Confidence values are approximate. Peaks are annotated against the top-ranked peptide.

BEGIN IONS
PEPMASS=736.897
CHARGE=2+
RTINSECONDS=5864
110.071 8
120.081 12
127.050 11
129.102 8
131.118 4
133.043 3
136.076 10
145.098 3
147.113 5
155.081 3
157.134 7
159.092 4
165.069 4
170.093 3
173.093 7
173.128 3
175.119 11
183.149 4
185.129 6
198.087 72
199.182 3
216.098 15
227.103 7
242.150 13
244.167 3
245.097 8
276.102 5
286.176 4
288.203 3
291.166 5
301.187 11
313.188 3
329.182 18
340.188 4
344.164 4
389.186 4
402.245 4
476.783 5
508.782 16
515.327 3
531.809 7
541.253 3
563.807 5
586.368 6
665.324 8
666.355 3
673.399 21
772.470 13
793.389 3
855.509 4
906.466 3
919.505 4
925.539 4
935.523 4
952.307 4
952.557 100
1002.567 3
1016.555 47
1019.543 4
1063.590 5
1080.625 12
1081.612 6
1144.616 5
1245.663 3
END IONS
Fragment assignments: internal AL-CO = 157.134; y1+ = 175.119; internal AL = 185.129; b2-H2O+ = 198.087; b2+ = 216.098; internal LQ = 242.150; internal PM[+15.9949] = 245.097; y2+ = 288.203; a3+ = 301.187; internal ALQ = 313.188; b3+ = 329.182; internal PM[+15.9949]V = 344.164; y3+ = 402.245; y9-CH4SO++ = 476.783; y9++ = 508.782; y4+ = 515.327; y10-H2O++ = 563.807; y5+ = 586.368; y6+ = 673.399; y7+ = 772.470; y8-CH4SO+ = 855.509; y8+ = 919.505; y9-CH4SO+ = 952.557; y9+ = 1016.555; y10+ = 1144.616
Candidate: [+43.0058]-TALQPM[+15.9949]VSALNIR (confidence 0.90)
PTMs: carbamylation on the N-terminus and oxidation on M6
Intensity explained: 67%
Protein match: Uromodulin (UMOD, P07911)
Protein positions: 437-449

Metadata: Source organism: Homo sapiens. Recorded for this sample: material: urine; method: Orbitrap Exploris 480, FAIMS 3 compensation voltages, 180 min gradient. The sample was digested using trypsin. The data were collected using HCD fragmentation.